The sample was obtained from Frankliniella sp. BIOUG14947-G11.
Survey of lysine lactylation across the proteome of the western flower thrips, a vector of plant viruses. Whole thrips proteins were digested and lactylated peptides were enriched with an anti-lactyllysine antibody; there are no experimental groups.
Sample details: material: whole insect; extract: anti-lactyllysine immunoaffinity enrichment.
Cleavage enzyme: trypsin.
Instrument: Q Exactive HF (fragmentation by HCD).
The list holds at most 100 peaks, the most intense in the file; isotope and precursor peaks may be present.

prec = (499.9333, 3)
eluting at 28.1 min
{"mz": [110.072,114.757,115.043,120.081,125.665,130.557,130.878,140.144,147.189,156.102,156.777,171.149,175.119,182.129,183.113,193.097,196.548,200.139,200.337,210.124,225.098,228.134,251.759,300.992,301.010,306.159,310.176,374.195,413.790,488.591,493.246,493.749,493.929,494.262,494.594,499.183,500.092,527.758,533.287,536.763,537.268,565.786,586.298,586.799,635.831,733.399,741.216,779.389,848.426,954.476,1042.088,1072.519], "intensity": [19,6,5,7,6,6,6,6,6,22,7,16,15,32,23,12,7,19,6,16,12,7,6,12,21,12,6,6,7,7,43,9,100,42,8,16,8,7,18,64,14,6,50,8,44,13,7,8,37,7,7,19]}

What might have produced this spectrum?
1. QVVVSHDK(+72.02)NLMR (0.90)

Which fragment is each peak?
110.072,imm H
175.119,y1
200.139,a2
210.124,y3²⁺
225.098,int SH
228.134,b2
306.159,y2
310.176,b3-NH3
374.195,b7-H2O²⁺
493.246,y7²⁺
493.749,y7²⁺ 13C
493.929,precursor-H2O³⁺
494.262,precursor-H2O³⁺ 13C
494.594,precursor-H2O³⁺ 13C2
527.758,y8-H2O²⁺
533.287,y4
536.763,y8²⁺
537.268,y8²⁺ 13C
586.298,y9²⁺
586.799,y9²⁺ 13C
635.831,y10²⁺
733.399,y5
848.426,y6
1072.519,y8

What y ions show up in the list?
y1, y2, y3, y4, y5, y6, y7, y8, y9 and y10.